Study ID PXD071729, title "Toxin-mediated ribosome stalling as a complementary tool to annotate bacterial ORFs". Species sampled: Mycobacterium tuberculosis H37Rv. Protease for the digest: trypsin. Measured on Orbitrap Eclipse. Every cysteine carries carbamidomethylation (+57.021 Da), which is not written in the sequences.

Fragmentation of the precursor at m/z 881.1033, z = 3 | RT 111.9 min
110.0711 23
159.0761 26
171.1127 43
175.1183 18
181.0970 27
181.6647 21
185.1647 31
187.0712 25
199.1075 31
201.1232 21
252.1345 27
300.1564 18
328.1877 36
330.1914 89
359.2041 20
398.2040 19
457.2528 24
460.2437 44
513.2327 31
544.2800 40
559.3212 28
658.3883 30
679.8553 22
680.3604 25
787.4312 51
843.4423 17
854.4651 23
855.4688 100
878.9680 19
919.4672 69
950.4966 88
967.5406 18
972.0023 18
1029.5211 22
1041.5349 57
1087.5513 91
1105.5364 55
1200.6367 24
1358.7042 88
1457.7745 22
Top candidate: GEPTAQDWADLVGTIHYEVVTSPR - 0.99
PTMs: none
Theoretical neutral mass: 2640.2820 Da
Precursor error: +2.3 ppm
Backbone bonds with an ion: 15 of 23
From protein: Alanine racemase (alr, P9WQA9)
Precursor neutral mass: 2640.288 Da
Order taken from the database: G1-E2, P3-Q6, D10-L11, G13-T14, V20-T21, S22-P23
Interpreted peaks: imm H (110.0711); a2 (159.0761); internal-PT-28 (171.1127); y1 (175.1183); internal-PT-18 (181.0970); b2 (187.0712); internal-PT (199.1075); internal-VT (201.1232); internal-ADL (300.1564); internal-DLV (328.1877); y3 (359.2041); internal-PTAQ (398.2040); internal-PTAQD (513.2327); y9^2 (544.2800); y5 (559.3212); y6 (658.3883); y12^2 (679.8553); y12^2 13C (680.3604); y7 (787.4312); y15^2 (843.4423); y16^2 (878.9680); y8 (950.4966); y17^2 (972.0023); y18^2 (1029.5211); y9 (1087.5513); y10 (1200.6367); y12 (1358.7042); y13 (1457.7745)